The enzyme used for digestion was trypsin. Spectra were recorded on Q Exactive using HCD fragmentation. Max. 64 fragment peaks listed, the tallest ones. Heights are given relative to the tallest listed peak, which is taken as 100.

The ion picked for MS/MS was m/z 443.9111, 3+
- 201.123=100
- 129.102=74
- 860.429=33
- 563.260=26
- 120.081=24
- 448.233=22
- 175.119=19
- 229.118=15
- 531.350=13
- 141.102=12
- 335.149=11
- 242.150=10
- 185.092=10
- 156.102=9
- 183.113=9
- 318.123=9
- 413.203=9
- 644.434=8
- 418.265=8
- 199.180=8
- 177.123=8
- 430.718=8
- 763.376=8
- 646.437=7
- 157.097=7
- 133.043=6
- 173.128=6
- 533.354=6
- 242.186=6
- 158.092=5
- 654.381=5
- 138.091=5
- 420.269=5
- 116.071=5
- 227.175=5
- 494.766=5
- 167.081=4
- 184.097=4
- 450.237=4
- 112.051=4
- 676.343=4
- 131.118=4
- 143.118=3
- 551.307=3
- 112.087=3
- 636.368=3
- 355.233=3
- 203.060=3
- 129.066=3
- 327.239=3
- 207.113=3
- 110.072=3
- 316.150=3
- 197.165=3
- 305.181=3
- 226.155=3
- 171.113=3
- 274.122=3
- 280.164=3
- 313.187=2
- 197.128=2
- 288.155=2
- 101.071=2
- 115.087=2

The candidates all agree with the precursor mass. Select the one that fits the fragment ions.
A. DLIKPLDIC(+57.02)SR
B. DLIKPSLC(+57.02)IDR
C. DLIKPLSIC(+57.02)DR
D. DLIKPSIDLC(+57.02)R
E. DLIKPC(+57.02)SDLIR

Answer: D

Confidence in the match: 99%
Marked peaks: R-NH3 immonium 112.087; C(cam) immonium 133.043; internal PS-CO 157.097; y1-NH3+ 158.092; internal PS-H2O 167.081; y1+ 175.119; internal PS 185.092; internal LI-CO 199.180; a2+ 201.123; internal KP 226.155; internal LI 227.175; b2+ 229.118; internal IK 242.186; internal LC(+57.02) 274.122; internal KPS 313.187; internal SID 316.150; y2-NH3+ 318.123; y2+ 335.149; internal PSID 413.203; y7++ 430.718; y3+ 448.233; y8++ 494.766; y9++ 551.307; y4+ 563.260; b6-H2O+ 636.368; b6+ 654.381; y5+ 676.343; y6+ 763.376; y7+ 860.429